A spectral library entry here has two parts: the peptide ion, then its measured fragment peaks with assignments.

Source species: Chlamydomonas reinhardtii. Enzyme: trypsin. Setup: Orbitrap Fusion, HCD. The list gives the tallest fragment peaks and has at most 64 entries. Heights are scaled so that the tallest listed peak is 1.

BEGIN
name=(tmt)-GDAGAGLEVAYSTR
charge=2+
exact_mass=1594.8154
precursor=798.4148
    m/z (Th)      rel_int          Ion
     136.076        0.112   immonium Y
     158.092        0.064        y1-17
     173.149        0.042
     173.464        0.044
     175.119        0.299           y1
     186.153        0.038
     199.595        0.045
     230.171        0.285   intact tag
     259.140        0.108        y2-17
     276.166        0.072           y2
     287.191        0.093           b1
     300.156        0.041 GLE internal
     305.203        0.051
     330.234        0.065
     346.173        0.134        y3-17
     363.201        0.076           y3
     386.214        0.139
     402.219        0.739           b2
     445.264        0.052           a3
     450.735        0.206
     473.263        0.158
     500.271        0.139
     509.237        0.088        y4-17
     526.260        0.093           y4
     530.277        0.157           b4
     535.788        0.056
     573.319        0.083           a5
     580.274        0.044        y5-17
     597.299        0.127           y5
     601.314        0.246           b5
     658.337        0.315           b6
     696.370        0.369           y6
     743.425        0.077           a7
     771.422        0.310           b7
     775.912        0.040
     776.405        0.172
     783.410        0.062
     789.413        0.531       p-18^2
     790.908        0.059
     825.416        0.100           y7
     872.472        0.086           a8
     900.465        0.924           b8
     938.494        0.079           y8
     971.522        0.062
     995.516        0.272           y9
     999.535        0.385           b9
    1066.553        0.128          y10
    1070.571        0.530          b10
    1123.579        0.336          y11
    1194.614        0.920          y12
    1233.635        0.149          b11
    1234.621        0.058
    1292.636        0.041
    1309.636        0.144          y13
    1320.664        0.062          b12
    1366.663        0.172
    1367.646        0.076
    1421.703        0.042          b13
    1422.699        0.068     b13 iso1
    1423.690        0.102
    1438.695        0.107
    1439.719        0.119
    1440.711        1.000
    1442.671        0.050
END
Reliability: 99%

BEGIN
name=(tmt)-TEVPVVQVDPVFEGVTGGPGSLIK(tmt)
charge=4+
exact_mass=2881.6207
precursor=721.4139
    m/z (Th)      rel_int          Ion
     101.071        0.100   immonium Q
     107.967        0.076
     133.086        0.103
     136.075        0.080
     173.464        0.285
     173.482        0.288
     175.119        0.080
     197.128        0.081  VP internal
     228.135        0.175  VQ internal
     230.170        0.148   intact tag
     312.155        0.086 VDP internal
     328.696        0.174
     343.161        0.094 QVD internal
     369.214        0.222
     376.276        1.000           y1
     422.280        0.083         y6^2
     427.764        0.102
     460.263        0.107           b2
     489.359        0.814           y2
     492.311        0.136
     498.255        0.390
     528.323        0.098
     559.329        0.464           b3
     563.820        0.466
     569.293        0.388
     576.394        0.295
     602.451        0.254           y3
     606.373        0.138
     606.867        0.098
     619.366        0.133
     620.366        0.286
     674.435        0.302
     676.904        0.086
     677.411        0.092
     680.755        0.075
     682.383        0.079
     686.091        0.178
     689.479        0.098           y4
     704.453        0.195
     723.500        0.113
     746.499        0.099           y5
     755.451        0.875           b5
     761.473        0.481
     817.539        0.103
     828.538        0.078
     843.548        0.230           y6
     854.517        0.388           b6
     874.557        0.177
     911.499        0.138
     943.499        0.076
     944.485        0.082
     945.592        0.175
     957.592        0.185           y8
     982.571        0.277           b7
    1033.531        0.088
    1056.608        0.085
    1058.638        0.246           y9
    1059.621        0.109
    1074.617        0.105
    1089.146        0.080
    1196.671        0.280           b9
    1214.721        0.095          y11
    1490.868        0.095
    1930.180        0.085
END
Reliability: 99%

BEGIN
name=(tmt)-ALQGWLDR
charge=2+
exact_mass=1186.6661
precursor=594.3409
    m/z (Th)      rel_int          Ion
     112.087        0.035 immonium R-17
     114.726        0.024
     116.071        0.022
     120.081        0.031
     136.076        0.040
     157.109        0.022        y1-18
     158.093        0.072        y1-17
     159.092        0.116   immonium W
     173.472        0.089
     175.119        0.692           y1
     214.108        0.027
     216.098        0.040
     227.066        0.021
     230.171        0.225   intact tag
     244.109        0.029  GW internal
     255.112        0.020
     273.119        0.098        y2-17
     273.212        0.076           a1
     290.147        0.022           y2
     301.208        0.187           b1
     331.218        0.024
     376.276        0.083
     379.234        0.037
     386.206        0.053        y3-17
     386.298        0.040           a2
     414.292        0.133           b2
     430.288        0.032
     447.315        0.113
     490.322        0.029
     542.351        0.157           b3
     571.839        0.022
     573.336        0.031
     578.356        0.127
     585.338        0.053       p-18^2
     585.832        0.075       p-17^2
     589.311        0.031           y4
     599.372        0.280           b4
     630.381        0.025
     646.333        0.094           y5
     648.392        0.040
     655.393        0.059
     741.423        0.048
     757.465        0.144
     759.460        0.069
     768.475        0.057
     774.392        0.098           y6
     784.460        0.024
     785.452        0.296           b5
     811.457        0.064
     855.472        0.025
     858.523        0.023
     871.506        0.023
     887.474        0.214           y7
     888.466        0.064
     898.538        0.123           b6
     915.555        0.050
     958.513        0.163
    1012.540        0.027
    1013.562        0.523           b7
    1015.534        0.075
    1029.522        0.030
    1030.548        0.402
    1031.569        0.385
    1032.559        1.000
END
Reliability: 99%